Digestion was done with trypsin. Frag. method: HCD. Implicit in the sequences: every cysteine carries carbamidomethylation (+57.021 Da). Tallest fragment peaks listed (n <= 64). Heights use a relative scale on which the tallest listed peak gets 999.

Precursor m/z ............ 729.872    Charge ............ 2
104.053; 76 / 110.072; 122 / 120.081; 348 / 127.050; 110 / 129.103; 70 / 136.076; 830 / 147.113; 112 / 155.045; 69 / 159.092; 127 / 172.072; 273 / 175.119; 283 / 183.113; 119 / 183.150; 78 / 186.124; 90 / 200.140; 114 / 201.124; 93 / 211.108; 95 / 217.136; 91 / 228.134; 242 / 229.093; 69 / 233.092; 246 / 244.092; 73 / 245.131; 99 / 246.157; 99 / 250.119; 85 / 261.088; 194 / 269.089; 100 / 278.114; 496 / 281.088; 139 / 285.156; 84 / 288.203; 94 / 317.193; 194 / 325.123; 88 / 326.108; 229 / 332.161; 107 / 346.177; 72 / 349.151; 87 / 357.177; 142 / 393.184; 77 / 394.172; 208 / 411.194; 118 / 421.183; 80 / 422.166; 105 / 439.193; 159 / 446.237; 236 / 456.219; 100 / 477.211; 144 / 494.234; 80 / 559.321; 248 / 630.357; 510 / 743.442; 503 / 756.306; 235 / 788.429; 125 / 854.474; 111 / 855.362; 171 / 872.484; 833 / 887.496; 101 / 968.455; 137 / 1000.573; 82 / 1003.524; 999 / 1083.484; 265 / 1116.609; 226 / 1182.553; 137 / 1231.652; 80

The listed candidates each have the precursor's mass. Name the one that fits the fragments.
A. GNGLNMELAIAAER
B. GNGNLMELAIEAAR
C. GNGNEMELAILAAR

B, namely GNGNLMELAIEAAR.

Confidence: 0.99
Peak annotations: imm. M at 104.053 | b2-NH3 at 155.045 | b2 at 172.072 | y1 at 175.119 | int. NL-CO at 200.140 | int. LM-CO at 217.136 | int. NL at 228.134 | b3 at 229.093 | int. LM at 245.131 | y2 at 246.157 | int. ME at 261.088 | int. GNL at 285.156 | y3 at 317.193 | b4-H2O at 325.123 | b4-NH3 at 326.108 | b5-NH3 at 439.193 | y4 at 446.237 | b5 at 456.219 | y5 at 559.321 | y6 at 630.357 | y7 at 743.442 | y8-H2O at 854.474 | y8 at 872.484 | y9 at 1003.524 | y10 at 1116.609
Likely interfering peptide: TPFLLVGTQVDLR, charge 2, m/z 729.92; its peaks: y2 at 288.203 | b3 at 346.177 | y7 at 788.429 | y8 at 887.496 | y9 at 1000.573